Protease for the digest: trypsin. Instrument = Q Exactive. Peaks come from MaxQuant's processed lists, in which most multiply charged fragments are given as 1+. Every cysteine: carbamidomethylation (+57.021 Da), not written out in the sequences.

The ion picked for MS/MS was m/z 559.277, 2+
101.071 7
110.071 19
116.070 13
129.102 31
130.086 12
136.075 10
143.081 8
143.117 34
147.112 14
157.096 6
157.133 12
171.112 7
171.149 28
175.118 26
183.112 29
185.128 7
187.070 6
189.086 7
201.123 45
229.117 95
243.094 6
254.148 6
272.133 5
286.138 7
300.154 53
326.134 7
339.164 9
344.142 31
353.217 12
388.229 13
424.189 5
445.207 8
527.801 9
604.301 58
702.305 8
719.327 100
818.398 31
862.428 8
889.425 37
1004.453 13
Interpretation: LDAVDSEVNR (99%)
Formula: C45H76N14O19
Monoisotopic mass: 1116.5411 Da
Cleavages seen: 7 of 9
Observed mass: 1116.539 Da
Order not fixed by the main ion series: S6-E7, V8-N9
What each peak is: internal AV-CO = 143.117, internal AV = 171.112, y1 = 175.118, internal DA = 187.070, a2 = 201.123, b2 = 229.117, y2-NH3 = 272.133, internal DAV = 286.138, b3 = 300.154, y3 = 388.229, y5 = 604.301, y6-NH3 = 702.305, y6 = 719.327, y7 = 818.398, y8 = 889.425, y9 = 1004.453